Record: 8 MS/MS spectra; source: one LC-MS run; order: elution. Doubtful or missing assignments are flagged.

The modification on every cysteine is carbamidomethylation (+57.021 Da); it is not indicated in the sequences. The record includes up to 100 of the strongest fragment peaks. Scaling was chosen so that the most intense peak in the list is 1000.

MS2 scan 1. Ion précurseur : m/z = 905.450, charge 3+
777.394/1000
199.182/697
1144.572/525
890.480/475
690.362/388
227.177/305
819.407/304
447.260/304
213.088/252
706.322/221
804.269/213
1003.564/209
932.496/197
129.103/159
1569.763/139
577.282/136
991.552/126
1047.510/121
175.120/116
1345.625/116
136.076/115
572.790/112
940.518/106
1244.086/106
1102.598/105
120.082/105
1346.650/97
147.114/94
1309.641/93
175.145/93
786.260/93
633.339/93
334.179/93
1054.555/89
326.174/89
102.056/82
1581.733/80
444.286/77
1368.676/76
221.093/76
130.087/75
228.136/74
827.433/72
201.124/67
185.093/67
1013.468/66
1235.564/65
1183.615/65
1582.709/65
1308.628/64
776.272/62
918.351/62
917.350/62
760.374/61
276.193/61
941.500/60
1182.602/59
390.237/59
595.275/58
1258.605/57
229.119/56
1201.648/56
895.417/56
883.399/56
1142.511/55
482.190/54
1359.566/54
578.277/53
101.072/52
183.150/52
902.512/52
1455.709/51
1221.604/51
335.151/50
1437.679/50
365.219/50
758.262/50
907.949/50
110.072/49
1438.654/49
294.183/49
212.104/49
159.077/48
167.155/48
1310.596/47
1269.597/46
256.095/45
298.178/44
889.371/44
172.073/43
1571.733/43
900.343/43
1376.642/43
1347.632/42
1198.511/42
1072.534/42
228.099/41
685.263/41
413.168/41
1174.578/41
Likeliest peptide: IIEADRELNQGESNPDIIEELCR via the M+1 peak
Assignment confidence: 99%
Alternative assignments: -
Matched intensity: 37% | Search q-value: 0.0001 | Species: Candida albicans | Neutral mass: 2713.328 Da (M+1 peak) | Stretches of unproven order: E3-E7, G11-E12, E20-L21
Fragment matches: 101.072 imm Q | 102.056 imm E | 175.120 y_1 | 199.182 a_2 | 227.177 b_2 | 326.174 int(PDI) | 335.151 y_2 | 572.790 y_9 2+ | 577.282 y_4 | 706.322 y_5 | 819.407 y_6 | 827.433 b_7 | 932.496 y_7 | 940.518 b_8 | 1047.510 y_8 | 1054.555 b_9 | 1144.572 y_9 | 1182.602 b_10 | 1183.615 b_10 iso1 | 1221.604 b_11-H2O | 1235.564 y_21-NH3 2+ | 1244.086 y_21 2+ | 1258.605 y_10 | 1345.625 y_11 | 1368.676 b_12 | 1437.679 b_13-H2O | 1455.709 b_13 | 1569.763 b_14

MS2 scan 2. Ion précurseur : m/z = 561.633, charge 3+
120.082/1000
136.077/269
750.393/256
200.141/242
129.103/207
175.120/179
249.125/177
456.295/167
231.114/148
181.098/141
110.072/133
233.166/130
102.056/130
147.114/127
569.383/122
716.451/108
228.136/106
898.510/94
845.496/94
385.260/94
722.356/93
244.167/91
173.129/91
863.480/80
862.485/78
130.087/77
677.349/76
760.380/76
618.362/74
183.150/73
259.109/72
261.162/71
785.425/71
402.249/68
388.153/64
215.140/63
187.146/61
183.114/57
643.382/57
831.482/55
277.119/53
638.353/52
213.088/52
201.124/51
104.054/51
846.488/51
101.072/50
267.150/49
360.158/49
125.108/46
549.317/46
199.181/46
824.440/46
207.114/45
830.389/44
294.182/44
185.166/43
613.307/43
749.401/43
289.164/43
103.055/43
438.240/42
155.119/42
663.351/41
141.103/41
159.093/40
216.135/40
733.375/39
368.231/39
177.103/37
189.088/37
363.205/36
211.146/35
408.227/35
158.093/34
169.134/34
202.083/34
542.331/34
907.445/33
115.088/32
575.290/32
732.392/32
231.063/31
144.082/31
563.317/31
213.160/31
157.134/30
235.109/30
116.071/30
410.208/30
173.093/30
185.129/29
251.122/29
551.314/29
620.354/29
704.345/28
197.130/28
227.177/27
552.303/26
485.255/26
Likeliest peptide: SKFPDFPISNFINR via the M+1 peak
Assignment confidence: 99%
Alternative assignments: -
Matched intensity: 26% | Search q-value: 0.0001 | Neutral mass: 1681.877 Da (M+1 peak) | Stretches of unproven order: S1-K2, P4-D5, S9-N10
Fragment matches: 120.082 imm F | 158.093 y_1-NH3 | 175.120 y_1 | 216.135 b_2 | 289.164 y_2 | 360.158 int(FPD) | 363.205 b_3 | 402.249 y_3 | 410.208 b_7 2+ | 549.317 y_4 | 575.290 b_5 | 704.345 b_6-H2O | 722.356 b_6 | 750.393 y_6 | 863.480 y_7

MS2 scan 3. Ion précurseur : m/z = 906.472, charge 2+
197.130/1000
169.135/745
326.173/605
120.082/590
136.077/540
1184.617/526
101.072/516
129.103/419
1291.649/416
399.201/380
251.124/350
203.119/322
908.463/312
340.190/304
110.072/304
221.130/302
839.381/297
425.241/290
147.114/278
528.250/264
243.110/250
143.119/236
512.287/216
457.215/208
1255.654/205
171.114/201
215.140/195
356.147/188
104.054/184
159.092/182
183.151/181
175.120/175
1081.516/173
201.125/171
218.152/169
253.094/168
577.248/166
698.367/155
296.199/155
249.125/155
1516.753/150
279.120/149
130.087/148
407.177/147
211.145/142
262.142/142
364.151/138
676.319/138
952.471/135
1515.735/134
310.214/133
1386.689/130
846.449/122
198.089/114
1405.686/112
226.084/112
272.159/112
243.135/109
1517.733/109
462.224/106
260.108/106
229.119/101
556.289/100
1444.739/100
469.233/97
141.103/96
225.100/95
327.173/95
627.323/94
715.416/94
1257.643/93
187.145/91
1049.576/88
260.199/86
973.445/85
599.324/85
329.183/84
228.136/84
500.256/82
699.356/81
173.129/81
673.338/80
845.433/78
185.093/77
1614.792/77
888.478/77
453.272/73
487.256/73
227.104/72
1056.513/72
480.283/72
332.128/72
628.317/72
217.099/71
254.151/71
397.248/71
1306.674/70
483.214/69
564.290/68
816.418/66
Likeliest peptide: VPVEMAPELFWIHDK via the M+1 peak
Assignment confidence: 99%
Alternative assignments: -
Matched intensity: 45% | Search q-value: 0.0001 | Species: Candida albicans | Neutral mass: 1810.929 Da (M+1 peak) | Stretches of unproven order: V1-P2, P7-L9
Fragment matches: 104.054 imm M | 110.072 imm H | 120.082 imm F | 129.103 y_1-H2O | 130.087 y_1-NH3 | 147.114 y_1 | 159.092 imm W | 169.135 a_2 | 197.130 b_2 | 262.142 y_2 | 296.199 b_3 | 326.173 int(PVE) | 332.128 int(EMA) | 340.190 int(PEL) | 397.248 a_4 | 399.201 y_3 | 425.241 b_4 | 457.215 int(PVEM) | 487.256 int(PELF) | 512.287 y_4 | 528.250 int(PVEMA) | 556.289 b_5 | 599.324 a_6 | 627.323 b_6 | 673.338 int(PELFW) | 698.367 y_5 | 845.433 y_6 | 1184.617 y_9 | 1255.654 y_10 | 1386.689 y_11 | 1515.735 y_12 | 1614.792 y_13

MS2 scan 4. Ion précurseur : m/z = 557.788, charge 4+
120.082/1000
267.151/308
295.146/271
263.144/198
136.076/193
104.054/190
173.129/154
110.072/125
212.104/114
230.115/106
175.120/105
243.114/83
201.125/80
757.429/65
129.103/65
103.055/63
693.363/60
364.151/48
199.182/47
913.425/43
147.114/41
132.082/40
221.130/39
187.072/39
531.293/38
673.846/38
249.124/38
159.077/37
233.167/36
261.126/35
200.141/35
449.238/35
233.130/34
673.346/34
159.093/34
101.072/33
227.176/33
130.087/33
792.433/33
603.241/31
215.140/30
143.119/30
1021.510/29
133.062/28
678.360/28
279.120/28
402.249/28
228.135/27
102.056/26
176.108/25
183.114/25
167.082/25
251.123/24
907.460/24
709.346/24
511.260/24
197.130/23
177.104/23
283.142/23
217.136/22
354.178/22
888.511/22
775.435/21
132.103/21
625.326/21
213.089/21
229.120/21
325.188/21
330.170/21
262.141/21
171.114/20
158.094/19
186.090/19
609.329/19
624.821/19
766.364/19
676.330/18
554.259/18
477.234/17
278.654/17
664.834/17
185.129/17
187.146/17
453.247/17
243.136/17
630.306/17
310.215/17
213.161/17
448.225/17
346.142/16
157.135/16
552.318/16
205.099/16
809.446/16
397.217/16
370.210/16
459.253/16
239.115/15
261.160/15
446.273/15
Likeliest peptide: FTDLLSGFPNINDVHPFHR via the M+2 peak
Assignment confidence: 99%
Alternative assignments: -
Matched intensity: 40% | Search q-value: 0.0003 | Species: Candida albicans | Neutral mass: 2227.123 Da (M+2 peak) | Stretches of unproven order: F1-T2, L5-F8, N10-I11, F17-H18
Fragment matches: 110.072 imm H | 120.082 imm F | 158.094 y_1-NH3 | 175.120 y_1 | 221.130 a_2 | 249.124 b_2 | 278.654 y_4 2+ | 295.146 y_2-NH3 | 325.188 int(PNI) | 330.170 int(TDL) | 346.142 b_3-H2O | 364.151 b_3 | 449.238 y_11 3+ | 459.253 y_3 | 477.234 b_4 | 511.260 y_8 2+ | 554.259 int(PNIND) | 624.821 y_10 2+ | 625.326 y_10 2+ iso1 | 664.834 y_11-NH3 2+ | 673.346 y_11 2+ | 673.846 y_11 2+ iso1 | 676.330 y_5-NH3 | 693.363 y_5 | 792.433 y_6 | 907.460 y_7 | 1021.510 y_8

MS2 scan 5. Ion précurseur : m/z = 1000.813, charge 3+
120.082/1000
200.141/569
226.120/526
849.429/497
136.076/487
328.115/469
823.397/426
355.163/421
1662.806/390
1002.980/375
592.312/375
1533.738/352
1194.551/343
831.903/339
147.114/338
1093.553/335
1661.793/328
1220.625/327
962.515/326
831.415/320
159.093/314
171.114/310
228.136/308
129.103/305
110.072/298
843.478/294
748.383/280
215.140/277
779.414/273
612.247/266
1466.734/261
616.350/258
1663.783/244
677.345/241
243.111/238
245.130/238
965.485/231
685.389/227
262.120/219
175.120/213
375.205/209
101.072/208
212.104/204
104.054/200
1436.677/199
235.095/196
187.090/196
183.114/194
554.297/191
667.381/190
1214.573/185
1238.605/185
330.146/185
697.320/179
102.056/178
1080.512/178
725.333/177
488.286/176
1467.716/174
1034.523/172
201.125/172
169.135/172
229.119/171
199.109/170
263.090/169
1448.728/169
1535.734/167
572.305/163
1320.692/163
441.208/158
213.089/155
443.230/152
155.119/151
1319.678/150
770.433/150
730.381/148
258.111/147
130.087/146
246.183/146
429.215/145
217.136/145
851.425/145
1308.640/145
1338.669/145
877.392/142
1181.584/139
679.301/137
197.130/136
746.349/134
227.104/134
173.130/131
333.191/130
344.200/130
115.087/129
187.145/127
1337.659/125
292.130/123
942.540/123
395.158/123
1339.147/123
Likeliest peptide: NLFNQEMFNPTPQELNDWYQNQVK via the M+3 peak
Assignment confidence: 90%
Alternative assignments: -
Matched intensity: 34% | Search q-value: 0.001 | Species: Candida albicans | Neutral mass: 2999.417 Da (M+3 peak) | Stretches of unproven order: N1-L2, N4-E6, F8-T11, P12-Q13, E14-L15, N21-Q22
Fragment matches: 101.072 imm Q | 102.056 imm E | 104.054 imm M | 120.082 imm F | 129.103 y_1-H2O | 130.087 y_1-NH3 | 136.076 imm Y | 147.114 y_1 | 159.093 imm W | 200.141 a_2 | 228.136 b_2 | 246.183 y_2 | 355.163 int(PQE) | 375.205 b_3 | 488.286 y_4 | 616.350 y_5 | 697.320 int(PQELND) | 746.349 b_6 | 779.414 y_6 | 831.415 y_13 2+ | 877.392 b_7 | 965.485 y_7 | 1080.512 y_8 | 1194.551 y_9 | 1436.677 y_11 | 1661.793 y_13 | 1662.806 y_13 iso1

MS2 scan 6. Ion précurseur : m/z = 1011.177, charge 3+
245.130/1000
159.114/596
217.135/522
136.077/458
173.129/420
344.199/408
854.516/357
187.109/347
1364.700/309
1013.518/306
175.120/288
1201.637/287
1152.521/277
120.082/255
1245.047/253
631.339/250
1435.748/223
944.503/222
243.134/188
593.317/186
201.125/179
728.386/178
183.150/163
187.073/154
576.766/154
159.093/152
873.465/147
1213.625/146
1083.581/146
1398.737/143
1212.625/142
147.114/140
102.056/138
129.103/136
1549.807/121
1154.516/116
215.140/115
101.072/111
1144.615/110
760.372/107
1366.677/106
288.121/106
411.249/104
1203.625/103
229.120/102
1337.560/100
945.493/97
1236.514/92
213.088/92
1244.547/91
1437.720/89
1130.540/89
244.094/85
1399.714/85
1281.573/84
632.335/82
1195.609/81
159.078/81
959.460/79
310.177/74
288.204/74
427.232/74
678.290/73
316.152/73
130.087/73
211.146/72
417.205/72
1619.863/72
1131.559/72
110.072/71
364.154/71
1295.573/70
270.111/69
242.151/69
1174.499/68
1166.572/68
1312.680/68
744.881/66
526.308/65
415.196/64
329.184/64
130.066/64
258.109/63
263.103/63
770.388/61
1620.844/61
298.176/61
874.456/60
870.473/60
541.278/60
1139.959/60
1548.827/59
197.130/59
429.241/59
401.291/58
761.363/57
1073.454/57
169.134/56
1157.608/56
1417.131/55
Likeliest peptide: ELVSAEQIANSVNNYSVENDPINEIIR via the M+1 peak
Assignment confidence: 80%
Alternative assignments: -
Neutral mass: 3030.509 Da (M+1 peak)
Fragment matches: 101.072 imm Q | 102.056 a_1 | 136.077 imm Y | 175.120 y_1 | 215.140 a_2 | 243.134 b_2 | 288.204 y_2 | 401.291 y_3 | 429.241 b_4 | 854.516 y_7 | 870.473 b_8 | 1083.581 y_9 | 1195.609 y_10-NH3 | 1212.625 y_10 | 1213.625 y_10 iso1 | 1398.737 y_12

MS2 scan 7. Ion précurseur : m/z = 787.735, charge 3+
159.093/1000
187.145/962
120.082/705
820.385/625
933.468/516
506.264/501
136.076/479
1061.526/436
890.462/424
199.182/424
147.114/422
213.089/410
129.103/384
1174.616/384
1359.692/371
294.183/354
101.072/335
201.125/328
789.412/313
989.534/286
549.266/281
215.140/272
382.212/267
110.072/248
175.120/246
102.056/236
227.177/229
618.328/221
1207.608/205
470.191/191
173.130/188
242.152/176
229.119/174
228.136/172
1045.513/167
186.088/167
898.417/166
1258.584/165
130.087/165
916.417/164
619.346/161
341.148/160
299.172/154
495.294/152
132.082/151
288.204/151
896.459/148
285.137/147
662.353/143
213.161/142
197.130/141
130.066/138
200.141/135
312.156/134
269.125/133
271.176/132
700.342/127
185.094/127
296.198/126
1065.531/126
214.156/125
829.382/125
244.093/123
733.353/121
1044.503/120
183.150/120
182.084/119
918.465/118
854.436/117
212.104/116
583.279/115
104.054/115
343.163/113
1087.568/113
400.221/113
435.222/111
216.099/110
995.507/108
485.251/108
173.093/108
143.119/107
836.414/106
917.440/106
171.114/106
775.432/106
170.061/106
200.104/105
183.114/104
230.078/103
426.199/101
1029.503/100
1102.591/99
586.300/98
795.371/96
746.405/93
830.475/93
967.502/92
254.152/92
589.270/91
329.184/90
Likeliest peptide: HFSLTNESLNDLVDLINNSSK via the M+1 peak
Assignment confidence: 99%
Alternative assignments: -
Matched intensity: 24% | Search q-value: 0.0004 | Species: Candida albicans | Neutral mass: 2360.183 Da (M+1 peak) | Stretches of unproven order: H1-F2, S3-L4, N10-D11, N18-S20
Fragment matches: 102.056 imm E | 110.072 imm H | 120.082 imm F | 129.103 y_1-H2O | 130.087 y_1-NH3 | 147.114 y_1 | 285.137 b_2 | 329.184 int(LTN) | 343.163 int(LND) | 435.222 y_4 | 485.251 b_4 | 549.266 y_5 | 586.300 b_5 | 662.353 y_6 | 700.342 b_6 | 775.432 y_7 | 829.382 b_7 | 890.462 y_8 | 898.417 b_8-H2O | 916.417 b_8 | 989.534 y_9 | 1029.503 b_9 | 1258.584 b_11

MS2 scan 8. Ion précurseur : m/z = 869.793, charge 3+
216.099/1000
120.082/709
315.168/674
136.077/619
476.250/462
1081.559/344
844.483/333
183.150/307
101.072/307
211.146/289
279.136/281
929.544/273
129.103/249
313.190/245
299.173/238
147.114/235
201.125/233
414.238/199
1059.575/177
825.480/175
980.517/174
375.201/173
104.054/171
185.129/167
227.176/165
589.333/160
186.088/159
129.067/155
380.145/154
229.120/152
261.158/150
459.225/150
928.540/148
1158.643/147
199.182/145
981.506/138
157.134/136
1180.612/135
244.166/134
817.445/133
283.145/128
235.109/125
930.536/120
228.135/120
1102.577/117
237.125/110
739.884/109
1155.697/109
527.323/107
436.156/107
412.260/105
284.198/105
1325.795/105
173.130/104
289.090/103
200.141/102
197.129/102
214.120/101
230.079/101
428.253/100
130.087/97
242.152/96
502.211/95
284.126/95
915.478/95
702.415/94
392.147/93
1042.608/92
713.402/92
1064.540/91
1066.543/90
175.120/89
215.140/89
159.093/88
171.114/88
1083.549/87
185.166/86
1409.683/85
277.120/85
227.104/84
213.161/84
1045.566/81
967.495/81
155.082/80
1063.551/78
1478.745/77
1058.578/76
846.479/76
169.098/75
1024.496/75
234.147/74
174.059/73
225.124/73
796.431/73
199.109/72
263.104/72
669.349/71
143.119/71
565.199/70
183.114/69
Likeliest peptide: TNVVLGQLLGMADNVTYDLITNNK via the M+1 peak
Assignment confidence: 98%
Alternative assignments: -
Matched intensity: 42% | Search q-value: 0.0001 | Species: Candida albicans | Neutral mass: 2606.357 Da (M+1 peak) | Stretches of unproven order: T1-N2, G6-L8, L9-V15
Fragment matches: 101.072 imm Q | 104.054 imm M | 129.103 y_1-H2O | 130.087 y_1-NH3 | 136.077 imm Y | 147.114 y_1 | 216.099 b_2 | 261.158 y_2 | 284.198 int(LLG) | 299.173 int(LGQ) | 313.190 int(NVV) | 315.168 b_3 | 375.201 y_3 | 380.145 int(TYD) | 412.260 int(LGQL) | 414.238 b_4 | 459.225 y_4-NH3 | 476.250 y_4 | 527.323 b_5 | 589.333 y_5 | 702.415 y_6 | 817.445 y_7 | 825.480 b_8 | 980.517 y_8 | 1063.551 y_9-H2O | 1064.540 y_9-NH3 | 1081.559 y_9

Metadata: The sample was obtained from Candida albicans. Conditions of this sample: material: isolated mitochondria; extract: FASP trypsin digest. For digestion, trypsin was used. Fragmentation by HCD; spectra measured on LTQ Orbitrap Elite.